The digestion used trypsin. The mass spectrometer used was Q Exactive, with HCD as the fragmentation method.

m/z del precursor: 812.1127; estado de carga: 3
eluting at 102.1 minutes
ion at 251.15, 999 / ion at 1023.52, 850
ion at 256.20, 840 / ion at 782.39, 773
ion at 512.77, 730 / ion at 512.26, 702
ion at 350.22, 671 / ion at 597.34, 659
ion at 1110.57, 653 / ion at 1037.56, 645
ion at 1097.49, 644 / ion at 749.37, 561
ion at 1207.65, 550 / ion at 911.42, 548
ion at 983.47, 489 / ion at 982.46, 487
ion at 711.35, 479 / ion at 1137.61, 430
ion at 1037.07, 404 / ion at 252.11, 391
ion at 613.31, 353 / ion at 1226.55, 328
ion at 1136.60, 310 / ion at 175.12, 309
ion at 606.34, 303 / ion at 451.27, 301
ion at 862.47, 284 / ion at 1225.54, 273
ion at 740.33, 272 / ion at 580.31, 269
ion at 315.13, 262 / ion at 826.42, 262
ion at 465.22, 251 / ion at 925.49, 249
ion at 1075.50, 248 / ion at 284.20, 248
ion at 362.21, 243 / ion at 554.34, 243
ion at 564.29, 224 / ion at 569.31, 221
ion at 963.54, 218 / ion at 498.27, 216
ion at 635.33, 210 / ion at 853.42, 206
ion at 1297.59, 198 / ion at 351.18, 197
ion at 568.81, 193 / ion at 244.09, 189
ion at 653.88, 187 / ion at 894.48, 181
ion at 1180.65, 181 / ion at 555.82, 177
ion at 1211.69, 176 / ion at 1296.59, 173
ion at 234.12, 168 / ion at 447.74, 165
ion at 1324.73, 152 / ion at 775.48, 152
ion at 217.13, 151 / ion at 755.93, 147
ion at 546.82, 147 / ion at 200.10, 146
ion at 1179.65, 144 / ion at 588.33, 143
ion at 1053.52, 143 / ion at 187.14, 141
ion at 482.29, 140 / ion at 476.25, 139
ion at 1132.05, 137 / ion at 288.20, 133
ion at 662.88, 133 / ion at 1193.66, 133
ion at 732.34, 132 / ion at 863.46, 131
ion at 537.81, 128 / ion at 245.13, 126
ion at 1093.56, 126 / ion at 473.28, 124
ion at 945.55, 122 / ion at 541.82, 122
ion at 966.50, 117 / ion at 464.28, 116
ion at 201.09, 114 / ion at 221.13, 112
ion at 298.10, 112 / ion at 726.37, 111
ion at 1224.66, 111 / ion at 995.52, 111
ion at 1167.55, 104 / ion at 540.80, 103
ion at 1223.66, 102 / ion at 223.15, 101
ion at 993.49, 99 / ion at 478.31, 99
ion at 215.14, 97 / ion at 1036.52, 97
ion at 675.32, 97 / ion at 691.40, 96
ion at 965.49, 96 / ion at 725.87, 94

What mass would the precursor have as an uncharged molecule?
2433.316 Da, where the mass equals 3 times (m/z − 1.00728).

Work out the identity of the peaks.
362.21 y3 +PFV; 476.25 y4 +N; 613.31 y5 +H; 826.42 y7 +NV; 925.49 y8 +V; 1110.57 y10 +GQ; 1223.66 y11 +L; 251.15 b2 +LH; 350.22 b3 +V; 478.31 b4 +K; 775.48 b7 +PSI; 482.29 b9 2+ +ST; 555.82 b10 2+ +F; 1211.69 b11 +T; 606.34 b11 2+; 662.88 b12 2+ +L; 691.40 b13 2+ +G; 1037.07 b19 2+; 1036.52 y9-NH3; 945.55 b9-H2O; 473.28 b9-H2O 2+; 546.82 b10-H2O 2+; 1193.66 b11-H2O; 597.34 b11-H2O 2+; 653.88 b12-H2O 2+; 223.15 a2; 351.18 internal NVH; 465.22 internal NVHN; 1037.56 b19 2+ isotope; 1224.66 y11 isotope

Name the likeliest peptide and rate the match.
LHVKPSISTFTLGQVNVHNPFV (confidence 99%)